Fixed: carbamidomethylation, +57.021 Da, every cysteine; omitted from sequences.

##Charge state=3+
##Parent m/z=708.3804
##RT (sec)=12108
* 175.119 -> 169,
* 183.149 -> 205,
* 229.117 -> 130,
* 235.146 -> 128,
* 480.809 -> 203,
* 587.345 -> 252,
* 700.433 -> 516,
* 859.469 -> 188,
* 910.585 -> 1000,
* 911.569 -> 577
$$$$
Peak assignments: y1 +R (175.119); y5 (587.345); y6 +I (700.433); y8 +PL (910.585); internal-LD (229.117)
Best hit: FGGQYVAETLM[Oxidation]PLILDLAR, probability 60% or something else, probability 40%

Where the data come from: In terms of species, the sample is from Pseudomonas aeruginosa PAO1. Sample details: material: cells; medium: M9 minimal medium; time: 16 h (mid-log phase). Proteolysis was carried out with trypsin. Mass spectrometer: Q Exactive.